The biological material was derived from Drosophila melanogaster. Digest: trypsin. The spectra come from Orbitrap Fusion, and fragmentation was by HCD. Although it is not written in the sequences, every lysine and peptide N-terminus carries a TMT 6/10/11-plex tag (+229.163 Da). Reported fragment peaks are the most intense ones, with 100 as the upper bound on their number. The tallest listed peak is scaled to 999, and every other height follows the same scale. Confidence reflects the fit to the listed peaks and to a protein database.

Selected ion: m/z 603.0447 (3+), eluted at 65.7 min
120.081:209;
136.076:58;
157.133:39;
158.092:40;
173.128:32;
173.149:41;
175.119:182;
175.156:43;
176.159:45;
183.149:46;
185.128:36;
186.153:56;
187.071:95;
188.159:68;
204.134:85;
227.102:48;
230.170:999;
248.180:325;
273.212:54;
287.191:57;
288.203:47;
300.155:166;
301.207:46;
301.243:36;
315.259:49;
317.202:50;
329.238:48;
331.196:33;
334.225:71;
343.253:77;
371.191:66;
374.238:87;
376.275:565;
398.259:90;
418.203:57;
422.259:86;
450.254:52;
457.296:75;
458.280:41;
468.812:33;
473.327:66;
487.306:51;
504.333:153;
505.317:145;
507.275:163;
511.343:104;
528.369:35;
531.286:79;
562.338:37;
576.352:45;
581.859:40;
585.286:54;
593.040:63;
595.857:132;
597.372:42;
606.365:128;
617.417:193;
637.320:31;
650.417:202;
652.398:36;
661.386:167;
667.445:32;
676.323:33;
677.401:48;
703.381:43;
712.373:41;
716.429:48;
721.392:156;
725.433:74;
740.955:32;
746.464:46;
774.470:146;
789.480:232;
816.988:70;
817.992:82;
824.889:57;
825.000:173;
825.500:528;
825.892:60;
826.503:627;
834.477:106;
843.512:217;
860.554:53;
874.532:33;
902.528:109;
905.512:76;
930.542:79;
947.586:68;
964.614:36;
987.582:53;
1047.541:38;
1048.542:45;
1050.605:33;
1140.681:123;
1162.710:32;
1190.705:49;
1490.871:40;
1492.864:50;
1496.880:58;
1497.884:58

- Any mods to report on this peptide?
  No modification to report.

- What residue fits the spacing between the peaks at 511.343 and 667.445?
  The step is 156.102; arginine (R) has residue mass 156.101 and matches it.

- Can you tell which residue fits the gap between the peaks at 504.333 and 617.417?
  The distance between the peaks is 113.084, which fits the residue mass of leucine or isoleucine (L/I), 113.084.

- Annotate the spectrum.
  230.170 -> whole tag, 334.225 -> b4++, 371.191 -> int(ELQ), 374.238 -> b5-NH3++, 376.275 -> y1, 398.259 -> b2, 422.259 -> y5++, 487.306 -> y2-NH3, 504.333 -> y2, 511.343 -> b3, 595.857 -> b9++, 597.372 -> parent-NH3+++, 617.417 -> y3, 650.417 -> b4-NH3, 652.398 -> b10++, 667.445 -> b4, 716.429 -> b11++, 740.955 -> y11++, 746.464 -> y4, 825.500 -> y5-H2O, 843.512 -> y5, 860.554 -> b6-NH3, 930.542 -> y6, 947.586 -> b7-NH3, 964.614 -> b7, 1140.681 -> y8, 1162.710 -> a9, 1190.705 -> b9

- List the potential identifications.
  * PAIRPLSPELQK	0.99

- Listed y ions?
  y1, y2, y3, y4, y5, y6, y8 and y11.

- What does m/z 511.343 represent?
  mz=511.343; ion=b3; description=the first 3 residues (PAI), charge 1+

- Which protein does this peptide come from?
  RE21492p (CG1211, A8E768), residues 13 to 24 (not unique: other genes encoding it, 1).